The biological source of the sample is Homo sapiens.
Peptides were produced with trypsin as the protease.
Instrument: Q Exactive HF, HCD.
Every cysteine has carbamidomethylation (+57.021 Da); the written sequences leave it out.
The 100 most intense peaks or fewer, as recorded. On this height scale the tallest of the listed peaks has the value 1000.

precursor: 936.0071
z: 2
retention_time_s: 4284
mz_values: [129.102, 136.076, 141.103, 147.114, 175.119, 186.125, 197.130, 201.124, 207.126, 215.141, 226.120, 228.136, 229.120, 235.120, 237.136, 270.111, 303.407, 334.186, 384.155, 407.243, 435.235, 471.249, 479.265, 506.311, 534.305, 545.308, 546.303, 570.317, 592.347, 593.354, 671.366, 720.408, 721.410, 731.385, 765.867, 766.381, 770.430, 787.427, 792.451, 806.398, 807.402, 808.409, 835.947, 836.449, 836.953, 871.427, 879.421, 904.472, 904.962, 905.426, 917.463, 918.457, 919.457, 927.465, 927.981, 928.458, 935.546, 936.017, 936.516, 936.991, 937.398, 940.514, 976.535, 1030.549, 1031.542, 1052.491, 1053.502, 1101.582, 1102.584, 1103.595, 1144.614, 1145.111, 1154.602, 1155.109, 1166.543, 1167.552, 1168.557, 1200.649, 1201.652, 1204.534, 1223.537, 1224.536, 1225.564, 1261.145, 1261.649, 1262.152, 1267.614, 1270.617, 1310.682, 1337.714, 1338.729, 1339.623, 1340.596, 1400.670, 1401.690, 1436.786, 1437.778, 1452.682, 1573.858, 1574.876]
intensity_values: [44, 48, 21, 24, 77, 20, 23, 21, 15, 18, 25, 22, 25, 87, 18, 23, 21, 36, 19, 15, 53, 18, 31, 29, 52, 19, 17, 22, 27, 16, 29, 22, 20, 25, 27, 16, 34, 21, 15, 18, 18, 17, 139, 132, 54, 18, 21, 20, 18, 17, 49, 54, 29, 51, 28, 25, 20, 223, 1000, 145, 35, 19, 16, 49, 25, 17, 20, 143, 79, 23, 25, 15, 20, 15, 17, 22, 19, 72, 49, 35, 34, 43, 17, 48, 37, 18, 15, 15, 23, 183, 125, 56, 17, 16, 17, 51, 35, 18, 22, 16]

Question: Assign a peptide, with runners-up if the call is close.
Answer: SLPHVHVALWINSQGGR
Assignment confidence: 99%
Lower-ranked matches: none

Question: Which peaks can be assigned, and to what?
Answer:
y1+: 175.119
y7+: 731.385
y8+: 917.463
y9+: 1030.549
y10+: 1101.582
y11+: 1200.649
y12+: 1337.714
y13+: 1436.786
y14+: 1573.858
y14++: 787.427
y15++: 835.947
b2+: 201.124
b4+: 435.235
b5+: 534.305
b6+: 671.366
b7+: 770.430
a4+: 407.243
a5+: 506.311
internal-PHV: 334.186
internal-PHVH: 471.249
internal-PHVHV: 570.317
y15++ isotope: 836.449
y15++ 2nd isotope: 836.953
y10+ isotope: 1102.584
y10+ 2nd isotope: 1103.595
y11+ isotope: 1201.652
y12+ isotope: 1338.729
y13+ isotope: 1437.778

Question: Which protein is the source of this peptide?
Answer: DNA polymerase alpha catalytic subunit (POLA1, P09884), residues 1151 to 1167.

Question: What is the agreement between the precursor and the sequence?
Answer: The computed m/z is 936.0054; the error is therefore +1.8 ppm.